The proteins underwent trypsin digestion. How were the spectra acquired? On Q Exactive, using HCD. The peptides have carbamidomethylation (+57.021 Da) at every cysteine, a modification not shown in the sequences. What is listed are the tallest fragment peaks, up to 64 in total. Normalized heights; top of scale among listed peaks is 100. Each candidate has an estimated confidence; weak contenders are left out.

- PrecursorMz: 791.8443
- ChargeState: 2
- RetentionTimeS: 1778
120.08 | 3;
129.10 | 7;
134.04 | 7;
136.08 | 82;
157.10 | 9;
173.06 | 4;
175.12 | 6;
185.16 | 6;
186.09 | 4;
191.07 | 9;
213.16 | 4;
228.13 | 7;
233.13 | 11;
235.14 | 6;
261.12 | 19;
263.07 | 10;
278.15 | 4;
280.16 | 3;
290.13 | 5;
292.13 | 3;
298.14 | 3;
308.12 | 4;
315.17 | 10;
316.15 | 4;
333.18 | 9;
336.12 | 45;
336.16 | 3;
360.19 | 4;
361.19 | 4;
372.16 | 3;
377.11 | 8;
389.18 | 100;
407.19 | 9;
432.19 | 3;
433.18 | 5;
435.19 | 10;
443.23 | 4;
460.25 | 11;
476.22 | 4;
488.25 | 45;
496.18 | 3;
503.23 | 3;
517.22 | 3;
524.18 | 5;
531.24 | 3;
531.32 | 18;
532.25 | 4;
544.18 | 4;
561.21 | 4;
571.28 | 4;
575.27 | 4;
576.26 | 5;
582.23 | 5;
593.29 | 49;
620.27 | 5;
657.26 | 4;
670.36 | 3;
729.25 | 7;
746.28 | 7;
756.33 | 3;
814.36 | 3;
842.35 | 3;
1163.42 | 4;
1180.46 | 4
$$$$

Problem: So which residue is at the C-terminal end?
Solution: It is aspartate (D).

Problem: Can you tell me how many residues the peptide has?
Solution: 15 residues.

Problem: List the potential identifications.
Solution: GDYVGQGNNQM(ox)LVGD (99%)

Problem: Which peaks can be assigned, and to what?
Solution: 136.08 is imm Y, 488.25 is internal QM(ox)LV, 336.12 is b_3, 435.19 is b_4, 191.07 is y_2, 407.19 is a_4, 134.04 is y_1, 290.13 is y_3, 620.27 is b_6, 173.06 is b_2, 308.12 is a_3, 360.19 is internal M(ox)LV, 1180.46 is b_11